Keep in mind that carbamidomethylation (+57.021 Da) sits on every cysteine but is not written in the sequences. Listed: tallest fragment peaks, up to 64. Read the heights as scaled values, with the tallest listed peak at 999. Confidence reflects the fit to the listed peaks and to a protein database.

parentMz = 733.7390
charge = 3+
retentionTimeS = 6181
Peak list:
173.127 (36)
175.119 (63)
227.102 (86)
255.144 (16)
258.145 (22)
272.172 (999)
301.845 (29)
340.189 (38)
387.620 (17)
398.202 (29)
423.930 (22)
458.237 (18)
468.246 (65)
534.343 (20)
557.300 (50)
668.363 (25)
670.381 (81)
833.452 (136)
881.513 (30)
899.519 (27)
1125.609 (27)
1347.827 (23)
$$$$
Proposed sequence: SLGISNITLPELQYLVADPR
Confidence: probable, 90%
Chemical formula: C99H163N25O31; Calculated monoisotopic mass: 2198.1947 Da; Precursor error: +0.2 ppm; Matched intensity: 92%; Backbone bonds with an ion: 9 of 19; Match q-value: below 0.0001; Protein match: NADP-dependent oxidoreductase domain-containing protein (SMACR_02410, A0A8S8ZJG0); Residues: 431-450; Order taken from the database: S1-G3, I4-L9, P10-E11, L12-Q13, A17-D18
Labelled peaks:
| m/z | ion |
|---|---|
| 272.172 | y2 |
| 833.452 | y7 |
| 227.102 | int(PE) |
| 670.381 | y6 |
| 468.246 | int(PELQ) |
| 175.119 | y1 |
| 557.300 | y5 |
| 340.189 | int(LPE) |
| 173.127 | a2 |
| 881.513 | b9-H2O |
| 899.519 | b9 |
| 1125.609 | b11 |
| 668.363 | b7-NH3 |
| 258.145 | b3 |
| 458.237 | y4 |
| 255.144 | y2-NH3 |

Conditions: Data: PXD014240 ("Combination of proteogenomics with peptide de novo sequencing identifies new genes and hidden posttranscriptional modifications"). Source organism: Sordaria macrospora. Sample details: strain: R19027 (wild type); genotype: wild type; genome: PRJNA391581; material: mycelium; time: 7 days; medium: BMM liquid medium; method: trypsin digestion, pH 8. The digestion used trypsin.